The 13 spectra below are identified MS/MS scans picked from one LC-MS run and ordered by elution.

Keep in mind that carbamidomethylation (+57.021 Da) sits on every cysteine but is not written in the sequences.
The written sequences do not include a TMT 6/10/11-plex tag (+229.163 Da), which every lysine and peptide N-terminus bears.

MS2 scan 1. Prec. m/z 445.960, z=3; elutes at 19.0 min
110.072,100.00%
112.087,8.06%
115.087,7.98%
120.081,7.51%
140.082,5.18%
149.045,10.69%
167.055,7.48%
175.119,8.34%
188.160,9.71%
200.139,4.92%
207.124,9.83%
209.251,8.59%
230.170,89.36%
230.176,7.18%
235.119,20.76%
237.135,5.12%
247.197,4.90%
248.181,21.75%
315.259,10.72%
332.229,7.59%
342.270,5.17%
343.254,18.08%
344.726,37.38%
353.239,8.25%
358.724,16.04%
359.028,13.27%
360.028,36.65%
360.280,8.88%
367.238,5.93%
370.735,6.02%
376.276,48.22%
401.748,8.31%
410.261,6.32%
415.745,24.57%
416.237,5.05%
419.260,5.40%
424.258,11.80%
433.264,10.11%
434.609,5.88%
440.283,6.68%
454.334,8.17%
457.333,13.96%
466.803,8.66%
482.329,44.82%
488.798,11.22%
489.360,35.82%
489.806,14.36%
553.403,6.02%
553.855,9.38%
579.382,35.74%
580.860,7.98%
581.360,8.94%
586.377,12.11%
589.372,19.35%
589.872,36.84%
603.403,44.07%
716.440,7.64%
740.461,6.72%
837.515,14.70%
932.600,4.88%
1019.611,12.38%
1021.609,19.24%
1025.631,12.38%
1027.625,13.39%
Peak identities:
- y1 +K, 376.276
- y2 +L, 489.360
- y3 +N, 603.403
- y4 +H, 740.461
- y4^2+, 370.735
- y5 +P, 837.515
- y5^2+, 419.260
- b1 +I, 343.254
- b4^2+ +RPH, 367.238
- b5^2+ +N, 424.258
- y3-NH3, 586.377
- y6-NH3^2+, 488.798
- b2-NH3, 482.329
- b3-NH3, 579.382
- b4-NH3, 716.440
- b4-NH3^2+, 358.724
- b5-NH3^2+, 415.745
- a1, 315.259
- parent-NH3^3+, 440.283
- internal PH-CO, 207.124
- internal PH, 235.119
- imm(H), 110.072
- imm(R-NH3), 112.087
- intact tag, 230.170
Possible sequences:
1. IRPHNLK | 99%
Share of listed intensity explained: 56%
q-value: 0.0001
Source protein: Nucleolar GTP-binding protein 2 (GNL2, Q13823)

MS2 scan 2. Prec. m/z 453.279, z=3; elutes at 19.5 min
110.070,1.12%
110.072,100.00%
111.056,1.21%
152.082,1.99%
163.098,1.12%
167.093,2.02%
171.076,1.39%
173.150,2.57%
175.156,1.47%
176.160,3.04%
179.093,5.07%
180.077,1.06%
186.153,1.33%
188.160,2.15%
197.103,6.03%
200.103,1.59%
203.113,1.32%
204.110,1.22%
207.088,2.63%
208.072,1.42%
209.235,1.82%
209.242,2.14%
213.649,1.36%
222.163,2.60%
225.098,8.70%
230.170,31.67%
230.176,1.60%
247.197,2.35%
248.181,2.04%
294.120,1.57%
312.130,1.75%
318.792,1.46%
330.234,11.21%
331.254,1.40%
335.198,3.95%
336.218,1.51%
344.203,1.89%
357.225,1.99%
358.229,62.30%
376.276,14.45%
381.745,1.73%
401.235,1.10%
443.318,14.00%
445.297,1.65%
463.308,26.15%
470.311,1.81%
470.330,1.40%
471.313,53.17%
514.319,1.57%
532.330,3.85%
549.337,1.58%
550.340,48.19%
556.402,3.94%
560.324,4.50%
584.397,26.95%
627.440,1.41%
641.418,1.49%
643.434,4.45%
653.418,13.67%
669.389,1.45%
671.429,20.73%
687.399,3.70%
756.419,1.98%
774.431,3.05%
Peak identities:
- y1 +K, 376.276
- y2 +S, 463.308
- y3 +S, 550.340
- y4 +H, 687.399
- y4^2+, 344.203
- y5 +S, 774.431
- b1 +Q, 358.229
- b2 +I, 471.313
- b3 +I, 584.397
- b4 +S, 671.429
- y2-H2O, 445.297
- y3-H2O, 532.330
- y4-H2O, 669.389
- y4-H2O^2+, 335.198
- y5-H2O, 756.419
- b4-H2O, 653.418
- a1, 330.234
- a2, 443.318
- a3, 556.402
- a4, 643.434
- internal SH-CO, 197.103
- internal SH-H2O, 207.088
- internal SH, 225.098
- internal SHS-H2O, 294.120
- internal SHS, 312.130
- imm(H), 110.072
- intact tag, 230.170
Possible sequences:
1. QIISHSSK | 99%
Share of listed intensity explained: 87%
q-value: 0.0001
Source protein: Rab3 GTPase-activating protein catalytic subunit (RAB3GAP1, Q15042)

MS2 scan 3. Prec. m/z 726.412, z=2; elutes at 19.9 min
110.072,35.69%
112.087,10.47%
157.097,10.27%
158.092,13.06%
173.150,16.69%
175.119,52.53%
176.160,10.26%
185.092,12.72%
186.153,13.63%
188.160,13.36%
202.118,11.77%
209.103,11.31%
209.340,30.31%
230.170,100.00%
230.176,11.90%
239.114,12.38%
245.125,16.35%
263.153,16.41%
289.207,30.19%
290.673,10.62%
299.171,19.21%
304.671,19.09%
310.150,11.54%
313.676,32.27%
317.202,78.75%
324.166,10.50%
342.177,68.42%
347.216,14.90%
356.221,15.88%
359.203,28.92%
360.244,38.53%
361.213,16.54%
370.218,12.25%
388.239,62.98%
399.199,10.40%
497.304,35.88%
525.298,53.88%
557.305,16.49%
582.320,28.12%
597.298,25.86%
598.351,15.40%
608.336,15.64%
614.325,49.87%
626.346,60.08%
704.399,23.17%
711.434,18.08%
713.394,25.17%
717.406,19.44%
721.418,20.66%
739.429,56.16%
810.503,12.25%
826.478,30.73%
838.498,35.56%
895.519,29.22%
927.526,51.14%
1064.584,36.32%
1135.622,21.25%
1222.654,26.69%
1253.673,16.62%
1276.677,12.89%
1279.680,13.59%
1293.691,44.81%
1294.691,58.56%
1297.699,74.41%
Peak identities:
- y1 +R, 175.119
- y3 +PS, 359.203
- y5 +PT, 557.305
- y6 +G, 614.325
- y7 +V, 713.394
- y8 +L, 826.478
- y9 +T, 927.526
- y10 +H, 1064.584
- y11 +A, 1135.622
- b1 +S, 317.202
- b2 +A, 388.239
- b3 +H, 525.298
- b4 +T, 626.346
- b5 +L, 739.429
- b6 +V, 838.498
- b7 +G, 895.519
- y1-NH3, 158.092
- y2-NH3, 245.125
- y3-NH3, 342.177
- y6-NH3, 597.298
- b4-H2O, 608.336
- b5-H2O, 721.418
- a1, 289.207
- a2, 360.244
- a3, 497.304
- a4, 598.351
- a5, 711.434
- a6, 810.503
- parent-H2O^2+, 717.406
- internal VG, 157.097
- internal PS, 185.092
- internal AH, 209.103
- internal HT, 239.114
- internal AHT, 310.150
- imm(H), 110.072
- imm(R-NH3), 112.087
- intact tag, 230.170
Possible sequences:
1. SAHTLVGPTPSR | 99%
Share of listed intensity explained: 68%
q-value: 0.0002
Source protein: Isoform 3 of Treacle protein (TCOF1, Q13428-3)

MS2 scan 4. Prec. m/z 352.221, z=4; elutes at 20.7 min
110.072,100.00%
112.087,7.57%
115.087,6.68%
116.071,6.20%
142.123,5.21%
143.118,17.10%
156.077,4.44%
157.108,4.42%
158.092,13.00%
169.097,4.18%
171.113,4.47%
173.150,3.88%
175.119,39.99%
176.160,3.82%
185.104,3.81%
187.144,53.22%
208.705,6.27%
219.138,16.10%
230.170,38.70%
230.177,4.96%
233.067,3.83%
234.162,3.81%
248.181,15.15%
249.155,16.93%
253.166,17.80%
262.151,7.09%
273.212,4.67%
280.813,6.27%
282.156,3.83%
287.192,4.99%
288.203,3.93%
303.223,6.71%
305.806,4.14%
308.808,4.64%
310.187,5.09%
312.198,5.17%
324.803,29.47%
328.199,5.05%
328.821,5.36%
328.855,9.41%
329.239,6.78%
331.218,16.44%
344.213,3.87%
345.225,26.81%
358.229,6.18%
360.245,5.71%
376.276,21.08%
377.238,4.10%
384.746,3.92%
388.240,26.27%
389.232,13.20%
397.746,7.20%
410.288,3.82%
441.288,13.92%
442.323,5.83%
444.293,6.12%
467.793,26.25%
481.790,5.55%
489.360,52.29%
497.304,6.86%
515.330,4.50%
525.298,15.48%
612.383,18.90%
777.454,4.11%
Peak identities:
- y1 +R, 175.119
- y2 +L, 288.203
- y3 +G, 345.225
- y4 +V, 444.293
- y5 +A, 515.330
- y6 +P, 612.383
- y7^2+ +R, 384.746
- y8^2+ +I, 441.288
- b1 +T, 331.218
- b2 +G, 388.240
- b3 +H, 525.298
- b5^2+ +IR, 397.746
- b7^2+ +PA, 481.790
- y1-H2O, 157.108
- y1-NH3, 158.092
- y3-NH3, 328.199
- b5-NH3, 777.454
- b5-NH3^2+, 389.232
- a1, 303.223
- a2, 360.245
- a3, 497.304
- internal AV-CO, 143.118
- internal PA, 169.097
- internal AV, 171.113
- imm(H), 110.072
- imm(R-NH3), 112.087
- intact tag, 230.170
Possible sequences:
1. TGHIRPAVGLR | 99%
Share of listed intensity explained: 52%
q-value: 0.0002
Source protein: Bridge-like lipid transfer protein family member 3A (BLTP3A, Q6BDS2)

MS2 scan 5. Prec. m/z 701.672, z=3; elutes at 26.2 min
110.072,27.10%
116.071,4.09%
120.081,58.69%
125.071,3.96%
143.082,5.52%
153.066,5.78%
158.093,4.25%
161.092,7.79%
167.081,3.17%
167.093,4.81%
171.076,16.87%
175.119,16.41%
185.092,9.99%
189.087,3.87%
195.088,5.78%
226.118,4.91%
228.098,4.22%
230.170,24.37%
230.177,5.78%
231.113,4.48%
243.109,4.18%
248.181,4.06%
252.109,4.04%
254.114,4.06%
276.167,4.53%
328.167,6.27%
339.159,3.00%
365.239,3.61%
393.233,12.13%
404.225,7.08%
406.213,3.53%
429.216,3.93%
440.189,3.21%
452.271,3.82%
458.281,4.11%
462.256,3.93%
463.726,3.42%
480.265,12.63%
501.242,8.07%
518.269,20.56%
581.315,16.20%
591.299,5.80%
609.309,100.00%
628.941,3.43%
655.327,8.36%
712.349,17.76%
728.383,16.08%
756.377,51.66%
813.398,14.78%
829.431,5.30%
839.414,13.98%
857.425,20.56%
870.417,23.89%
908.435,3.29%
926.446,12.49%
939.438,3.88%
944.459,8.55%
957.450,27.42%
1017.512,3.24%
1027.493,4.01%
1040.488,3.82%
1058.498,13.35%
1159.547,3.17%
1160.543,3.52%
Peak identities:
- y1 +R, 175.119
- y2 +T, 276.167
- y3 +Q, 404.225
- y4 +N, 518.269
- y5 +H, 655.327
- y5^2+, 328.167
- y6 +G, 712.349
- y7 +T, 813.398
- y8 +G, 870.417
- y9 +S, 957.450
- y10 +T, 1058.498
- y11 +T, 1159.547
- b1 +Y, 393.233
- b2 +S, 480.265
- b3 +E, 609.309
- b4 +F, 756.377
- b5 +T, 857.425
- b6 +S, 944.459
- y1-NH3, 158.093
- y4-NH3, 501.242
- y9-H2O, 939.438
- y10-H2O, 1040.488
- b2-H2O, 462.256
- b3-H2O, 591.299
- b5-H2O, 839.414
- b6-H2O, 926.446
- b7-H2O, 1027.493
- a1, 365.239
- a2, 452.271
- a3, 581.315
- a4, 728.383
- a5, 829.431
- internal TS-CO, 161.092
- internal GH-CO, 167.093
- internal TS-H2O, 171.076
- internal TS, 189.087
- internal GH, 195.088
- internal NQ, 243.109
- internal HN, 252.109
- imm(H), 110.072
- imm(F), 120.081
- intact tag, 230.170
- y11 iso1, 1160.543
Possible sequences:
1. YSEFTSTTSGTGHNQTR | 99%
Share of listed intensity explained: 87%
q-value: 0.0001
Source protein: Adhesion G protein-coupled receptor E5 (ADGRE5, P48960)

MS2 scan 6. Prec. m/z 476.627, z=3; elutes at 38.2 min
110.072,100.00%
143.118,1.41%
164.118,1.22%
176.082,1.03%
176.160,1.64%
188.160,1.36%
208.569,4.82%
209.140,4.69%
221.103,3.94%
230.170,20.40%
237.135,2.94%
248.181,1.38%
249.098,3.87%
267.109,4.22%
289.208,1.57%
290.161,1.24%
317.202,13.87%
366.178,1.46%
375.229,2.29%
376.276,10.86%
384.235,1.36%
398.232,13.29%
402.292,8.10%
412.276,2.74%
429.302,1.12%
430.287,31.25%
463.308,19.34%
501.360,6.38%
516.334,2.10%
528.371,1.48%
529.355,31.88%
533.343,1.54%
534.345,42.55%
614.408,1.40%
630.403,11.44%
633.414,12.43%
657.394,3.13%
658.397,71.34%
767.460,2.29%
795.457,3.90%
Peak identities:
- y1 +K, 376.276
- y2 +S, 463.308
- y3 +A, 534.345
- y4 +V, 633.414
- b1 +S, 317.202
- b2 +I, 430.287
- b3 +V, 529.355
- b4 +E, 658.397
- b5 +H, 795.457
- b5^2+, 398.232
- y3-H2O, 516.334
- b2-H2O, 412.276
- a1, 289.208
- a2, 402.292
- a3, 501.360
- a4, 630.403
- a5, 767.460
- internal HV-CO, 209.140
- internal HV, 237.135
- internal EH-H2O, 249.098
- internal EH, 267.109
- internal VEH, 366.178
- imm(H), 110.072
- intact tag, 230.170
Possible sequences:
1. SIVEHVASK | 99%
Share of listed intensity explained: 93%
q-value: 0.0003
Source protein: Phosphoserine phosphatase (PSPH, P78330)

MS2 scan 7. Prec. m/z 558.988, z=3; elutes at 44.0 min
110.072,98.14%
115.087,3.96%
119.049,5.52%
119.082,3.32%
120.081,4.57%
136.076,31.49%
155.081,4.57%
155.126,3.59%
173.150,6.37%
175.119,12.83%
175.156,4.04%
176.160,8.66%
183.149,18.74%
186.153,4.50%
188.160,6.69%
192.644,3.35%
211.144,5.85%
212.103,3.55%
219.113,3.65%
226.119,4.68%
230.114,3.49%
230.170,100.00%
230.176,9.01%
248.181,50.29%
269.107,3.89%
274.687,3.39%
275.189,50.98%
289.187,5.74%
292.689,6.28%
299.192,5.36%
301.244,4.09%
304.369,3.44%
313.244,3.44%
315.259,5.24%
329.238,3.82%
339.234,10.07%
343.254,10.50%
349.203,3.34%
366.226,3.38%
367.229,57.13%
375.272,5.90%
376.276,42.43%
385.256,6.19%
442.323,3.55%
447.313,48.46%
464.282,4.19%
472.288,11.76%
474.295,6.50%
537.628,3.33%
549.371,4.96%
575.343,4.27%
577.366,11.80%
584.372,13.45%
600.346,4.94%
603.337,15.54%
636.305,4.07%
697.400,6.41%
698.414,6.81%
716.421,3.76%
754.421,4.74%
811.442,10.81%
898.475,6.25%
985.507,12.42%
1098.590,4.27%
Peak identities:
- y1 +R, 175.119
- y3 +PL, 385.256
- y4 +S, 472.288
- y5 +Q, 600.346
- y6 +P, 697.400
- y6^2+, 349.203
- y7 +G, 754.421
- y8 +G, 811.442
- y9 +S, 898.475
- y10 +S, 985.507
- y11 +L, 1098.590
- b1 +H, 367.229
- b2 +P, 464.282
- b3 +L, 577.366
- b3^2+, 289.187
- a1, 339.234
- a3, 549.371
- internal GGP, 212.103
- imm(H), 110.072
- intact tag, 230.170
Possible sequences:
1. HPLLSSGGPQSPLR | 99%
Share of listed intensity explained: 46%
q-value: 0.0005
Source protein: Calmodulin-regulated spectrin-associated protein 3 (CAMSAP3, Q9P1Y5)

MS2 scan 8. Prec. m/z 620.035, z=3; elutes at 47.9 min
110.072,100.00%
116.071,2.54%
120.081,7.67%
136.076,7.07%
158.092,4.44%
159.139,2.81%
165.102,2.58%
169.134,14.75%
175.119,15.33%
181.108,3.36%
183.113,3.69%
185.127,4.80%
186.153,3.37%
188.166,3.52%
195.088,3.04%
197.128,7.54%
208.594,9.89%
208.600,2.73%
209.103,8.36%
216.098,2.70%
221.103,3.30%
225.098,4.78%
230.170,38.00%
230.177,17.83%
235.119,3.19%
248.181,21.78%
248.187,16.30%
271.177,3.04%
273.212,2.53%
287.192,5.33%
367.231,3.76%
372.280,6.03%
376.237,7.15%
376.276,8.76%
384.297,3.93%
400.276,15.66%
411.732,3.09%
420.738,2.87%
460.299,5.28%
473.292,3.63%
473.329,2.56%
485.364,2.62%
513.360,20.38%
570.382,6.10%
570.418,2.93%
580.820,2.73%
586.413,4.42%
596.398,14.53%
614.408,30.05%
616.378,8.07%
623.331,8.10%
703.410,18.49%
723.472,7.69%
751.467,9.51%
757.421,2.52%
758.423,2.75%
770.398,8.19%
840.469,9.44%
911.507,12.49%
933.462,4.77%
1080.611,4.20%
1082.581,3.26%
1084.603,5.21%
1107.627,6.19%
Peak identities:
- y1 +R, 175.119
- y6, 616.378
- y7 +S, 703.410
- y8 +H, 840.469
- y8^2+, 420.738
- y9 +A, 911.507
- y11 +PV, 1107.627
- b1 +G, 287.192
- b2 +L, 400.276
- b3 +L, 513.360
- b4 +T, 614.408
- b5 +H, 751.467
- b5^2+, 376.237
- y1-NH3, 158.092
- y2-NH3, 271.177
- y8-H2O^2+, 411.732
- b4-H2O, 596.398
- b5-H2O^2+, 367.231
- a2, 372.280
- a3, 485.364
- a4, 586.413
- a5, 723.472
- internal PV-CO, 169.134
- internal AH-CO, 181.108
- internal PV, 197.128
- internal AH, 209.103
- internal SGA, 216.098
- internal HS, 225.098
- internal HP, 235.119
- imm(H), 110.072
- intact tag, 230.170
Possible sequences:
1. GLLTHPVAHSGASILR | 99%
Share of listed intensity explained: 67%
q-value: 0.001
Source protein: Folylpolyglutamate synthase, mitochondrial (FPGS, Q05932)

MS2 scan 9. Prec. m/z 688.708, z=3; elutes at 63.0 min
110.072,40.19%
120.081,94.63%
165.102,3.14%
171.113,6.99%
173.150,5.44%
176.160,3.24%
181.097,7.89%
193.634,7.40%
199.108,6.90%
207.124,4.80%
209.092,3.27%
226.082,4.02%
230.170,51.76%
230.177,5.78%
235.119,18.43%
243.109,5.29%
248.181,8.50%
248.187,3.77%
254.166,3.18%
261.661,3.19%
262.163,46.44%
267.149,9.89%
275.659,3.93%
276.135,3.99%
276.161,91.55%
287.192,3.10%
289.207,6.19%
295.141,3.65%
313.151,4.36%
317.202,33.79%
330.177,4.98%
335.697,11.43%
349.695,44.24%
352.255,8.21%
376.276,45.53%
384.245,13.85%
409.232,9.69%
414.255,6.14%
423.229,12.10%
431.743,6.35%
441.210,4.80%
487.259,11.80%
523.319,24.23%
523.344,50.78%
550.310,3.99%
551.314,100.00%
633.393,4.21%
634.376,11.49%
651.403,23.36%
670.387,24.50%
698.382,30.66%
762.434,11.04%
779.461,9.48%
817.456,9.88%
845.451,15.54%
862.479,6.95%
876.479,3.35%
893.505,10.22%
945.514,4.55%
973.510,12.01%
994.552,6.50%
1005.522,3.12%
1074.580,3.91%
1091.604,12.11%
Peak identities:
- y1 +K, 376.276
- y2 +F, 523.344
- y3 +Q, 651.403
- y4 +Q, 779.461
- y5 +N, 893.505
- y6 +T, 994.552
- y7 +P, 1091.604
- b1 +S, 317.202
- b2 +P, 414.255
- b3 +H, 551.314
- b3^2+, 276.161
- b4 +F, 698.382
- b4^2+, 349.695
- b5 +F, 845.451
- b5^2+, 423.229
- b6 +Q, 973.510
- b6^2+, 487.259
- y3-H2O, 633.393
- y3-NH3, 634.376
- y4-NH3, 762.434
- y5-NH3, 876.479
- y7-NH3, 1074.580
- a1, 289.207
- a3, 523.319
- a4, 670.387
- a5, 817.456
- a6, 945.514
- internal PT-CO, 171.113
- internal PT-H2O, 181.097
- internal PT, 199.108
- internal PH-CO, 207.124
- internal PH, 235.119
- internal NQ, 243.109
- internal FQ, 276.135
- internal PTN-H2O, 295.141
- internal PTN, 313.151
- internal QPTN, 441.210
- imm(H), 110.072
- imm(F), 120.081
- intact tag, 230.170
Possible sequences:
1. SPHFFQPTNQQFK | 99%
Share of listed intensity explained: 83%
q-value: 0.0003
Source protein: THO complex subunit 1 (THOC1, Q96FV9)

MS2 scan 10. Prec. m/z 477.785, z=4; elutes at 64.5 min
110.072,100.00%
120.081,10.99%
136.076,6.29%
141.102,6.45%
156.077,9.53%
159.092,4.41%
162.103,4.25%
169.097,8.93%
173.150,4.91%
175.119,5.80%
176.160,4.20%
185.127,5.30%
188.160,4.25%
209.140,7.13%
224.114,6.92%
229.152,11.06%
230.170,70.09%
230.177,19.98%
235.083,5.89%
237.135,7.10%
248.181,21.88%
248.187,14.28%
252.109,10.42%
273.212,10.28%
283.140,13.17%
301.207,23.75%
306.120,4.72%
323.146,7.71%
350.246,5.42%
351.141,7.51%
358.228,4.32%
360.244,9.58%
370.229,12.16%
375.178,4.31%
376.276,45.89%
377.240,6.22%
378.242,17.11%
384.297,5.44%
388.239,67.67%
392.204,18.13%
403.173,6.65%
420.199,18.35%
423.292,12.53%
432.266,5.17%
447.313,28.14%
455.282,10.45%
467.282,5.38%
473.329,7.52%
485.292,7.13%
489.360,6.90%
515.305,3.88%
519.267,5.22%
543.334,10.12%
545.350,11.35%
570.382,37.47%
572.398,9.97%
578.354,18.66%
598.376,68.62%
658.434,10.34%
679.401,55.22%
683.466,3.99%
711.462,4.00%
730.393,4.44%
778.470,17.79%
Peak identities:
- y1 +K, 376.276
- y2 +A, 447.313
- y3 +M, 578.354
- y4 +T, 679.401
- y5 +V, 778.470
- b1 +A, 301.207
- b2 +S, 388.239
- b3 +P, 485.292
- b4 +L, 598.376
- b5 +L, 711.462
- b2-H2O, 370.229
- b3-H2O, 467.282
- a1, 273.212
- a2, 360.244
- a4, 570.382
- a5, 683.466
- internal PA-CO, 141.102
- internal PA, 169.097
- internal HV-CO, 209.140
- internal NH-CO, 224.114
- internal HV, 237.135
- internal NH, 252.109
- internal PAN, 283.140
- internal ANH, 323.146
- internal PANH, 420.199
- internal PANHV, 519.267
- imm(H), 110.072
- intact tag, 230.170
Possible sequences:
1. ASPLLPANHVTMAK | 99%
Share of listed intensity explained: 69%
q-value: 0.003
Source protein: Isoleucine--tRNA ligase, mitochondrial (IARS2, Q9NSE4)

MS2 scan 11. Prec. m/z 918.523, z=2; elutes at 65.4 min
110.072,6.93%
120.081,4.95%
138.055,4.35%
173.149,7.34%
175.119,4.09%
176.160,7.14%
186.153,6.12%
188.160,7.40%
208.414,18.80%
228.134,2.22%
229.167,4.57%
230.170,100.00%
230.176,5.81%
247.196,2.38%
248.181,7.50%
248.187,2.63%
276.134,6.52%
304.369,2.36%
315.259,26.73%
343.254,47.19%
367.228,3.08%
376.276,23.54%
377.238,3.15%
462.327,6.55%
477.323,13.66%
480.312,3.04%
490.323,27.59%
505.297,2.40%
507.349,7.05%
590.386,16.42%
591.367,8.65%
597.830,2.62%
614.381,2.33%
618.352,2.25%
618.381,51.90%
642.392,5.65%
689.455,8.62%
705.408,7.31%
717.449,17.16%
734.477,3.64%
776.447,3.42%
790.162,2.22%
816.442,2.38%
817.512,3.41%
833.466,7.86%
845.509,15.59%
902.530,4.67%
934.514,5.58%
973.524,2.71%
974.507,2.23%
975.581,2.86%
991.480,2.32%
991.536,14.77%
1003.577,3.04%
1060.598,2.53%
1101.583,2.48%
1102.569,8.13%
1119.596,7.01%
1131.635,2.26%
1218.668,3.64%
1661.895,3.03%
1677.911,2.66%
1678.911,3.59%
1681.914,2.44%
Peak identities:
- y1 +K, 376.276
- y2 +T, 477.323
- y3 +N, 591.367
- y4 +N, 705.408
- y5 +A, 776.447
- y6 +G, 833.466
- y7 +T, 934.514
- y8 +G, 991.536
- y9 +Q, 1119.596
- y10 +V, 1218.668
- b1 +L, 343.254
- b2 +F, 490.323
- b3 +Q, 618.381
- b4 +V, 717.449
- b5 +Q, 845.509
- b6 +G, 902.530
- b7 +T, 1003.577
- b8 +G, 1060.598
- b9 +A, 1131.635
- y6-NH3, 816.442
- y8-H2O, 973.524
- y8-NH3, 974.507
- y9-H2O, 1101.583
- y9-NH3, 1102.569
- a1, 315.259
- a2, 462.327
- a3, 590.386
- a4, 689.455
- a5, 817.512
- a7, 975.581
- internal QV, 228.134
- internal FQ, 276.134
- imm(F), 120.081
- intact tag, 230.170
Possible sequences:
1. LFQVQGTGANNTK | 99%
Share of listed intensity explained: 77%
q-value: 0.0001
Source protein: Villin-1 (VIL1, P09327)

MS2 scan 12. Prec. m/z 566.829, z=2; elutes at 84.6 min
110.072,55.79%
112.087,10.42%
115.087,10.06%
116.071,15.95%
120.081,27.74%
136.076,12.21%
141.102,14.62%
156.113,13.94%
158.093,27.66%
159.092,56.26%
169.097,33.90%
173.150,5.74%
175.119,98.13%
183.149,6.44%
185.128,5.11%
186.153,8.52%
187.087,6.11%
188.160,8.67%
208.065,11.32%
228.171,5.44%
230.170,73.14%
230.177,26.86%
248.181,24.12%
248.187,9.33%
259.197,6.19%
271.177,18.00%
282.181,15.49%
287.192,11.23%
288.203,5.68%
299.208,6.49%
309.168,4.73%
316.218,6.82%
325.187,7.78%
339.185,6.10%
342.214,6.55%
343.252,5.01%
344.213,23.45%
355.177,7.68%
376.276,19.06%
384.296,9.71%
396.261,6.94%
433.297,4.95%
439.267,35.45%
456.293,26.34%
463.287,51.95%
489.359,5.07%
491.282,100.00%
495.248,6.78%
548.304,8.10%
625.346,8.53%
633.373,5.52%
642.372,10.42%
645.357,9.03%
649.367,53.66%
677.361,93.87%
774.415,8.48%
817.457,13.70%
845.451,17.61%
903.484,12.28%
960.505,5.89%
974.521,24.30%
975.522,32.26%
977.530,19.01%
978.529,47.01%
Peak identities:
- y1 +R, 175.119
- y2 +L, 288.203
- y4 +PA, 456.293
- y5 +W, 642.372
- b1 +G, 287.192
- b2 +G, 344.213
- b3 +F, 491.282
- b4 +W, 677.361
- b5 +P, 774.415
- b6 +A, 845.451
- y1-NH3, 158.093
- y2-NH3, 271.177
- y3-NH3, 342.214
- y4-NH3, 439.267
- y5-NH3, 625.346
- a1, 259.197
- a2, 316.218
- a3, 463.287
- a4, 649.367
- a6, 817.457
- internal PA-CO, 141.102
- internal PA, 169.097
- internal AL, 185.128
- internal PAL, 282.181
- internal WPA, 355.177
- imm(R-NH3), 112.087
- imm(F), 120.081
- imm(W), 159.092
- intact tag, 230.170
Possible sequences:
1. GGFWPALR | 99%
Share of listed intensity explained: 65%
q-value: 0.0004
Source protein: Peroxisomal membrane protein 2 (PXMP2, Q9NR77)

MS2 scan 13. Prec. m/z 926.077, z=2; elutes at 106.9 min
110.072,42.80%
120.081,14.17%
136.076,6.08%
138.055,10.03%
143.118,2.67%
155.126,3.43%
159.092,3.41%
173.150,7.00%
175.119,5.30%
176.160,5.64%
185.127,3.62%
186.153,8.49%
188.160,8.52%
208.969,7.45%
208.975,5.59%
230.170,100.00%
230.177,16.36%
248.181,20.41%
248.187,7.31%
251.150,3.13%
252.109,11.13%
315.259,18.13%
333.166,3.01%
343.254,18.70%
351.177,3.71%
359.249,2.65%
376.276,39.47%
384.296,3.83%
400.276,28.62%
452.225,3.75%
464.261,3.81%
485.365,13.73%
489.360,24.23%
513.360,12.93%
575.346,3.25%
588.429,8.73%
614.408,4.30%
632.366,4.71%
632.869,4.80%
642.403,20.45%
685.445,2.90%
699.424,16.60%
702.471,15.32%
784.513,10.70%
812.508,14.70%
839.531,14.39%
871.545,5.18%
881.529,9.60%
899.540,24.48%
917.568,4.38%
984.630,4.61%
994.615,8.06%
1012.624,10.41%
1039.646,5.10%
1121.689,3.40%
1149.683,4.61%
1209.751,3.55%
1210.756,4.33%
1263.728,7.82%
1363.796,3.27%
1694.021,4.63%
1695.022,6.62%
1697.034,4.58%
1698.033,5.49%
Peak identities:
- y1 +K, 376.276
- y2 +L, 489.360
- y3 +V, 588.429
- y4 +N, 702.471
- y5 +H, 839.531
- y7 +SL, 1039.646
- y9 +GL, 1209.751
- b1 +L, 343.254
- b2 +G, 400.276
- b3 +I, 513.360
- b4 +E, 642.403
- b5 +G, 699.424
- b6 +L, 812.508
- b7 +S, 899.540
- b8 +L, 1012.624
- b9 +H, 1149.683
- b9^2+, 575.346
- b10 +N, 1263.728
- b10^2+, 632.366
- y1-NH3, 359.249
- y4-NH3, 685.445
- b7-H2O, 881.529
- b8-H2O, 994.615
- a1, 315.259
- a3, 485.365
- a4, 614.408
- a6, 784.513
- a7, 871.545
- a8, 984.630
- a9, 1121.689
- parent-NH3^2+, 917.568
- internal LH, 251.150
- internal HN, 252.109
- internal HNV, 351.177
- internal SLHN, 452.225
- internal LHNV, 464.261
- imm(H), 110.072
- intact tag, 230.170
- b10^2+ iso1, 632.869
- y9 iso1, 1210.756
Possible sequences:
1. LGIEGLSLHNVLK | 99%
Share of listed intensity explained: 76%
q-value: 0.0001
Source protein: UDP-glucose:glycoprotein glucosyltransferase 1 (UGGT1, Q9NYU2)

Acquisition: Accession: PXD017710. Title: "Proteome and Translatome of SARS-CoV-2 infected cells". The analysed material came from Homo sapiens. Conditions of this sample: run type: fraction series; material: cells; fraction: 8. Digestion: trypsin. Tandem mass spectra were obtained on Q Exactive HF by means of HCD fragmentation.